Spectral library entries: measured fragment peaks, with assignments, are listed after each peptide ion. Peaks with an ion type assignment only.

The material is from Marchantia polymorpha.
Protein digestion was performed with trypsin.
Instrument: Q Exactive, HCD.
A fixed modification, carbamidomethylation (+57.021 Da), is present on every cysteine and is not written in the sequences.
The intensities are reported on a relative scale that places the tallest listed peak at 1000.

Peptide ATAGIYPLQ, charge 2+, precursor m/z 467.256
[101.0714,61] <immonium Q>
[130.0502,607] <y1-17>
[136.0761,151] <immonium Y>
[145.0972,236] <a2>
[147.0768,1000] <y1>
[155.0813,153] <b2-18>
[173.0927,180] <b2>
[226.1198,119] <b3-18>
[230.1149,48] <int TAG>
[242.1506,71] <y2-18>
[260.1606,169] <y2>
[283.1414,119] <b4-18>
[301.1511,336] <b4>
[357.2138,444] <y3>
[374.2098,75] <int IYP>
[386.2379,73] <a5>
[396.2260,103] <b5-18>
[414.2367,203] <b5>
[520.2822,244] <y4>
[577.2988,63] <b6>
How sure: confident

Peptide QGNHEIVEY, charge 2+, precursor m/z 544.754
[101.0715,268] <a1>
[102.0555,428] <immonium E>
[110.0718,104] <immonium H>
[136.0759,871] <immonium Y>
[182.0815,1000] <y1>
[274.6169,121] <b5-18(2+)>
[283.6187,78] <b5(2+)>
[293.1137,960] <y2-18>
[331.1525,151] <b6-18(2+)>
[340.1637,77] <b6(2+)>
[420.1642,106] <b4-17>
[548.2195,148] <b5-18>
[549.2065,551] <b5-17>
[566.2333,172] <b5>
[634.3013,94] <y5-18>
[661.3103,215] <b6-18>
[662.2926,428] <b6-17>
[679.3168,278] <b6>
[760.3740,130] <b7-18>
[761.3591,268] <b7-17>
[778.3820,207] <b7>
[889.4126,80] <b8-18>
[890.4056,158] <b8-17>
How sure: confident

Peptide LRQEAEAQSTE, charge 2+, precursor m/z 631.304
[101.0716,307] <immonium Q>
[102.0555,184] <immonium E>
[130.0501,140] <y1-18>
[148.0608,889] <y1>
[161.0923,168] <int ST-28>
[171.0767,170] <int ST-18>
[183.0767,91] <int EA-18>
[189.0875,442] <int ST>
[198.0878,161] <int QS-18>
[200.1033,260] <int AQ>
[201.0879,134] <int EA>
[216.0981,115] <int QS>
[231.0982,225] <y2-18>
[249.1085,877] <y2>
[253.1661,111] <b2-17>
[269.1245,97] <int AQS-18>
[270.1926,114] <b2>
[287.1351,92] <int AQS>
[318.1302,206] <y3-18>
[336.1408,229] <y3>
[364.1918,179] <b6(2+)>
[399.7100,261] <b7(2+)>
[454.7321,63] <b8-18(2+)>
[463.7399,101] <b8(2+)>
[498.2501,222] <b9-18(2+)>
[507.2564,102] <b9(2+)>
[527.2958,193] <b4>
[548.7734,79] <b10-18(2+)>
[598.3328,256] <b5>
[699.3830,90] <a6>
[727.3748,886] <b6>
[770.4170,100] <a7>
[798.4121,690] <b7>
[898.4772,205] <a8>
[926.4708,1000] <b8>
[985.5068,158] <a9>
[995.4931,201] <b9-18>
[1013.5036,339] <b9>
How sure: confident